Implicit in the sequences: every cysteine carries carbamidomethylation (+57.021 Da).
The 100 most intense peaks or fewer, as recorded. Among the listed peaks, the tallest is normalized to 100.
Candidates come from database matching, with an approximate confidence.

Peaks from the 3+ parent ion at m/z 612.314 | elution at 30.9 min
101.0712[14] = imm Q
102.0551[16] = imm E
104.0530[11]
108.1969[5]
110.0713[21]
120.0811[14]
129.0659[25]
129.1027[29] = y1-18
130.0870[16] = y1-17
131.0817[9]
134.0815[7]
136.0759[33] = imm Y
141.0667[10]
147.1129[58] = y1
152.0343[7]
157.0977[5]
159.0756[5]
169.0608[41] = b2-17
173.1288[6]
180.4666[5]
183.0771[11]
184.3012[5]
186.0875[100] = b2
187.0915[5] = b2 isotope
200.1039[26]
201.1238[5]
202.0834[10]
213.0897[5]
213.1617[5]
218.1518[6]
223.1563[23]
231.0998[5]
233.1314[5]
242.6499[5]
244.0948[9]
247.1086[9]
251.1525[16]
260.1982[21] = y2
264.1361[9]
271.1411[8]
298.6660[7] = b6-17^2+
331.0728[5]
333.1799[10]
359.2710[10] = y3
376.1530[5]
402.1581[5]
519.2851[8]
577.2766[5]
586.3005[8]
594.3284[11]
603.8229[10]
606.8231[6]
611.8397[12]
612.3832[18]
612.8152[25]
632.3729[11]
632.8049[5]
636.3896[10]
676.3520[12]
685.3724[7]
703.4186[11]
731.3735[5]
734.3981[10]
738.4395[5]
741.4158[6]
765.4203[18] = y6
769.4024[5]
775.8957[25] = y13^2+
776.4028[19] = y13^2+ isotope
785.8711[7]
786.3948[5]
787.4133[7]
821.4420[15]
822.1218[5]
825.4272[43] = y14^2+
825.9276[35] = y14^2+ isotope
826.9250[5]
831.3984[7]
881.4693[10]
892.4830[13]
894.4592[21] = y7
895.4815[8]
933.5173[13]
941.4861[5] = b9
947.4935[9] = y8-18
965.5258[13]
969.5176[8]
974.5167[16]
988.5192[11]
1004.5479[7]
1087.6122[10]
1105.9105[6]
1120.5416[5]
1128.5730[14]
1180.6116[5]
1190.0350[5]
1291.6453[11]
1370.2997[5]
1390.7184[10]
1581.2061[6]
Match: GQVTRAQEAEENYVIK
Estimated confidence: high, 90%
Other contenders: none
Elemental formula: C78H127N23O28
Share of listed intensity explained: 42%
Bonds covered: 7 of 15
Source protein: EVI5-like protein (EVI5L, Q96CN4)
Location: 401-416
Organism: Homo sapiens
Residues the ladder does not order: G1-Q2, T4-A9, E11-Y13

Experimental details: Species sampled: Homo sapiens. Digestion of the proteins employed trypsin. The data were collected using HCD fragmentation.